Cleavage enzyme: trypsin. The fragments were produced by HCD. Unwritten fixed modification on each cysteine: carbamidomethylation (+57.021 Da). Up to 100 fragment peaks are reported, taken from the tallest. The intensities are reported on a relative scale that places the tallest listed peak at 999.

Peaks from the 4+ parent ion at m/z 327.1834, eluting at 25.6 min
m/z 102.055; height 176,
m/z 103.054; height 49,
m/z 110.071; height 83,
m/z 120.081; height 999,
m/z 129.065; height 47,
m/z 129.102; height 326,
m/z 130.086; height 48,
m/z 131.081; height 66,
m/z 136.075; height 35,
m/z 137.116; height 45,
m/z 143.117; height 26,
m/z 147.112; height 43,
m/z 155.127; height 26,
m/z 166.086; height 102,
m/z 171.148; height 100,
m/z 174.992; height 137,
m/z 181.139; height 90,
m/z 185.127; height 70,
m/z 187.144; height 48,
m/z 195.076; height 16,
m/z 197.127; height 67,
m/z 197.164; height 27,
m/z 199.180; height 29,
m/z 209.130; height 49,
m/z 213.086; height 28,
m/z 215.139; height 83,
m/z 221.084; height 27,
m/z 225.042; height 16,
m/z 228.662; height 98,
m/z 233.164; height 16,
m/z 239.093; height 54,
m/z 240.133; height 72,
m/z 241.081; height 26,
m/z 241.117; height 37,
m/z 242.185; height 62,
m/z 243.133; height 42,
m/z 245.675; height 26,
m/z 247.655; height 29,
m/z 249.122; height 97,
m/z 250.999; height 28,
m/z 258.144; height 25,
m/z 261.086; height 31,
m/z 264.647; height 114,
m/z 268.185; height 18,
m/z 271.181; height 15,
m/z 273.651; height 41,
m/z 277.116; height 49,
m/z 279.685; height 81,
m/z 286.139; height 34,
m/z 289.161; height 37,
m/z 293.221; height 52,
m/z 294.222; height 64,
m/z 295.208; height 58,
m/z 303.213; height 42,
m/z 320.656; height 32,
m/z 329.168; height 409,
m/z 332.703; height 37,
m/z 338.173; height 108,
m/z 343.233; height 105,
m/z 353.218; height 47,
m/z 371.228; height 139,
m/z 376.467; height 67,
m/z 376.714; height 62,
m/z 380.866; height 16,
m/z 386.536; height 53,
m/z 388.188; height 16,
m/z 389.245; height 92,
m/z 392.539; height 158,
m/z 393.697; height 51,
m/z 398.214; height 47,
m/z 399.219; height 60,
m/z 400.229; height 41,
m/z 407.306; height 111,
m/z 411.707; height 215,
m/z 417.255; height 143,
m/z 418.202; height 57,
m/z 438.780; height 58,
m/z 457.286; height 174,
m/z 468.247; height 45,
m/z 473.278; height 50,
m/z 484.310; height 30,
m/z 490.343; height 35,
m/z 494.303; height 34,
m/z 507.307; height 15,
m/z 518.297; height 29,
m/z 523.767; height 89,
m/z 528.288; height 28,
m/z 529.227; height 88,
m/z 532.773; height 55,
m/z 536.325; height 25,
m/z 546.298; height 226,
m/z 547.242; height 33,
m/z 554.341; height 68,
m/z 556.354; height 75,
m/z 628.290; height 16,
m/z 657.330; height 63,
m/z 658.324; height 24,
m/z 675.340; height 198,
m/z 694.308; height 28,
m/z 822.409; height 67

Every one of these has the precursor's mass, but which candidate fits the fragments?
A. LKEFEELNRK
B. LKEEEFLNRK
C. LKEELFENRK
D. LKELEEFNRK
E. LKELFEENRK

Candidate E.

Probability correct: 0.99
Fragment ions:
Imm-E 102.055
Imm-F 120.081
y1-H2O 129.102
y1-NH3 130.086
y1 147.112
y3(2+) 209.130
int(EL-CO) 215.139
int(KE-H2O) 240.133
b2 242.185
int(EL) 243.133
int(FE-CO) 249.122
int(KE) 258.144
y4-H2O(2+) 264.647
y4(2+) 273.651
int(FE) 277.116
y2 303.213
y5-H2O(2+) 329.168
y5(2+) 338.173
a3 343.233
b3-H2O 353.218
b3 371.228
y9(3+) 398.214
y3-NH3 400.229
y6(2+) 411.707
y3 417.255
y7(2+) 468.247
b4 484.310
int(KELF) 518.297
y8-H2O(2+) 523.767
y4-H2O 528.288
y8(2+) 532.773
y4 546.298
y5-H2O 657.330
y5 675.340
y6 822.409